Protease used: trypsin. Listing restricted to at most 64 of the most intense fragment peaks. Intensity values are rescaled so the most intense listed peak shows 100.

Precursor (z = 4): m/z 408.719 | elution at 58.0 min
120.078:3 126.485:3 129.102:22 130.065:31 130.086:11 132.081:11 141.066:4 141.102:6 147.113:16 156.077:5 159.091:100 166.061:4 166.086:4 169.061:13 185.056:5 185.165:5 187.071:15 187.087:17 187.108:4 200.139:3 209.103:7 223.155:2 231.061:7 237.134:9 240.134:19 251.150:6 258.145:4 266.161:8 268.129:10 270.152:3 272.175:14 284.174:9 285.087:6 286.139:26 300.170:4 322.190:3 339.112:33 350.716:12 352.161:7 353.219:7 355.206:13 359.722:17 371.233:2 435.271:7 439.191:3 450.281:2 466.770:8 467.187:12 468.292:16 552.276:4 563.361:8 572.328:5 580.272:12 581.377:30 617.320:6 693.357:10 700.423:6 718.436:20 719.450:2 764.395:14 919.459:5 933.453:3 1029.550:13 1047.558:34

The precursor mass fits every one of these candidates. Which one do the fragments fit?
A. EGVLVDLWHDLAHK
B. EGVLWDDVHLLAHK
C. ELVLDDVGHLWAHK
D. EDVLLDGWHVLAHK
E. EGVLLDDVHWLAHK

B (EGVLWDDVHLLAHK).

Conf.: almost certain
Labelled peaks: 129.102 = y1-H2O; 130.086 = y1-NH3; 147.113 = y1; 159.091 = imm W; 169.061 = b2-H2O; 187.071 = b2; 209.103 = internal AH; 223.155 = internal HL-CO; 231.061 = internal DD; 237.134 = internal VH; 251.150 = internal HL; 258.145 = a3; 266.161 = y2-H2O; 268.129 = b3-H2O; 272.175 = internal LW-CO; 284.174 = y2; 286.139 = b3; 300.170 = internal LW; 322.190 = internal LAH; 352.161 = internal DVH; 355.206 = y3; 359.722 = y6^2; 435.271 = internal HLLA; 450.281 = y4-H2O; 466.770 = y8^2; 467.187 = internal DDVH; 468.292 = y4; 581.377 = y5; 617.320 = y10^2; 718.436 = y6; 1029.550 = y9-H2O; 1047.558 = y9